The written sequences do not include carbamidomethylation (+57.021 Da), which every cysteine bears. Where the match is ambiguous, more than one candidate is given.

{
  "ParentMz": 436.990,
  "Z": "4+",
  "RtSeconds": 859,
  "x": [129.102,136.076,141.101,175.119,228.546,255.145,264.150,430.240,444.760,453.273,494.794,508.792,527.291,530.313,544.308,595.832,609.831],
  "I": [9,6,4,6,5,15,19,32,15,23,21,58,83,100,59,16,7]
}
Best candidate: APRPARPAAQAMPSAPR (90%)
Molecular formula: C74H125N27O20S | Matched intensity: 63% | Neutral mass: 1743.931 Da
Peak identities: 141.101 = a2 | 175.119 = y1 | 255.145 = y2-NH3 | 264.150 = y5^2 | 430.240 = y4 | 444.760 = b9^2 | 508.792 = b10^2 | 527.291 = y5 | 544.308 = b11^2 | 609.831 = b12^2

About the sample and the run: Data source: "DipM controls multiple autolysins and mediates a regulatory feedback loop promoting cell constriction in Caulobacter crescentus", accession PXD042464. The sample was prepared from Caulobacter vibrioides. Conditions of this sample: strain: NA1000 derivative; material: cells; extract: anti-FLAG co-immunoprecipitation after formaldehyde crosslinking. The enzyme used for digestion was trypsin. Measured on Q Exactive Plus (HCD).